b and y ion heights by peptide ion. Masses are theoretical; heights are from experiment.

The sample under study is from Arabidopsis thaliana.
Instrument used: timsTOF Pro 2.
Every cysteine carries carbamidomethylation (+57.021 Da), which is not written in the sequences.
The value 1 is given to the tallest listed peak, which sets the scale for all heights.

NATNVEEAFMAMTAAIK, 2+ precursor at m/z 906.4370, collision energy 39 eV
x=500.246 rel=0.63 ann=b5;
x=503.319 rel=0.91 ann=y5;
x=629.289 rel=0.50 ann=b6;
x=634.359 rel=0.98 ann=y6;
x=829.369 rel=0.73 ann=b8;
x=836.437 rel=0.30 ann=y8;
x=976.437 rel=1.00 ann=b9;
x=1054.542 rel=0.83 ann=y10;
x=1312.628 rel=0.36 ann=y12

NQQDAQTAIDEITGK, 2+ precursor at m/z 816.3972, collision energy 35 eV
x=243.109 rel=1.00 ann=b2;
x=371.167 rel=0.82 ann=b3;
x=418.266 rel=0.65 ann=y4;
x=547.309 rel=0.94 ann=y5;
x=662.336 rel=0.68 ann=y6;
x=685.290 rel=0.63 ann=b6;
x=775.420 rel=0.48 ann=y7;
x=786.338 rel=0.36 ann=b7;
x=846.457 rel=0.74 ann=y8;
x=947.504 rel=0.39 ann=y9;
x=1075.563 rel=0.51 ann=y10;
x=1261.627 rel=0.70 ann=y12;
x=1428.660 rel=0.44 ann=b13;
x=1485.682 rel=0.37 ann=b14

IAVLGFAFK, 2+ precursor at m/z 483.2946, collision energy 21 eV
x=294.181 rel=0.56 ann=y2;
x=365.218 rel=0.44 ann=y3;
x=512.287 rel=0.23 ann=y4;
x=569.308 rel=0.48 ann=y5;
x=672.408 rel=0.36 ann=b7;
x=682.392 rel=0.59 ann=y6;
x=781.461 rel=1.00 ann=y7;
x=852.498 rel=0.64 ann=y8

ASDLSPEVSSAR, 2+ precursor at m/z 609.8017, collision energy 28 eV
x=519.289 rel=1.00 ann=y5;
x=648.331 rel=0.61 ann=y6;
x=745.384 rel=0.90 ann=y7;
x=832.416 rel=0.07 ann=y8;
x=1060.527 rel=0.26 ann=y10

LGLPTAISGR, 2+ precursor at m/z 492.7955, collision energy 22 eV
x=319.172 rel=0.74 ann=y3;
x=432.257 rel=0.50 ann=y4;
x=503.294 rel=0.52 ann=y5;
x=604.341 rel=1.00 ann=y6;
x=701.394 rel=0.43 ann=y7;
x=810.472 rel=0.53 ann=b9;
x=871.500 rel=0.46 ann=y9

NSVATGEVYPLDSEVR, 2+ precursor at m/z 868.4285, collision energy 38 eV
x=659.299 rel=0.41 ann=b7;
x=758.368 rel=0.83 ann=b8;
x=815.426 rel=0.85 ann=y7;
x=978.489 rel=1.00 ann=y8;
x=1077.557 rel=0.19 ann=y9;
x=1206.600 rel=0.55 ann=y10;
x=1263.622 rel=0.44 ann=y11;
x=1364.669 rel=0.57 ann=y12

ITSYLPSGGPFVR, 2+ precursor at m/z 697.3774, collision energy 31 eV
x=302.171 rel=0.37 ann=b3;
x=465.234 rel=0.28 ann=b4;
x=632.352 rel=0.16 ann=y6;
x=719.383 rel=0.19 ann=y7;
x=816.436 rel=1.00 ann=y8;
x=929.520 rel=0.03 ann=y9;
x=1092.584 rel=0.17 ann=y10;
x=1179.616 rel=0.15 ann=y11

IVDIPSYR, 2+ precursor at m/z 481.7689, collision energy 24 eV
x=328.187 rel=0.50 ann=b3;
x=338.182 rel=0.15 ann=y2;
x=441.271 rel=0.16 ann=b4;
x=522.267 rel=0.89 ann=y4;
x=635.351 rel=0.57 ann=y5;
x=750.378 rel=1.00 ann=y6;
x=849.446 rel=0.30 ann=y7

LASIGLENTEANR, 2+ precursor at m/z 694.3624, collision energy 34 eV
x=272.160 rel=0.38 ann=b3;
x=442.266 rel=0.48 ann=b5;
x=489.242 rel=0.79 ann=y4;
x=590.289 rel=0.78 ann=y5;
x=704.332 rel=0.73 ann=y6;
x=833.375 rel=0.44 ann=y7;
x=899.483 rel=0.52 ann=b9;
x=946.459 rel=1.00 ann=y8;
x=1003.480 rel=0.43 ann=y9;
x=1116.564 rel=0.59 ann=y10;
x=1203.596 rel=0.32 ann=y11

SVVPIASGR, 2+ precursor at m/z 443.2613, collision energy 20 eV
x=286.176 rel=0.26 ann=b3;
x=390.210 rel=0.35 ann=y4;
x=503.294 rel=0.23 ann=y5;
x=567.350 rel=0.07 ann=b6;
x=600.346 rel=1.00 ann=y6;
x=654.382 rel=0.14 ann=b7;
x=699.415 rel=0.25 ann=y7

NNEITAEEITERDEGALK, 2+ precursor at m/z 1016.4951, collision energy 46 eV
x=358.136 rel=0.75 ann=b3;
x=388.255 rel=0.65 ann=y4;
x=471.220 rel=1.00 ann=b4;
x=517.298 rel=0.96 ann=y5;
x=788.426 rel=0.16 ann=y7;
x=1018.516 rel=0.80 ann=y9;
x=1131.600 rel=0.62 ann=y10;
x=1260.643 rel=0.57 ann=y11;
x=1561.770 rel=0.41 ann=y14

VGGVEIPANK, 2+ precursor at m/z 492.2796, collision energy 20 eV
x=261.156 rel=0.83 ann=y2;
x=429.246 rel=0.99 ann=y4;
x=442.230 rel=0.52 ann=b5;
x=542.330 rel=0.34 ann=y5;
x=555.314 rel=0.41 ann=b6;
x=671.372 rel=1.00 ann=y6;
x=770.441 rel=0.18 ann=y7;
x=827.462 rel=0.85 ann=y8;
x=884.484 rel=0.06 ann=y9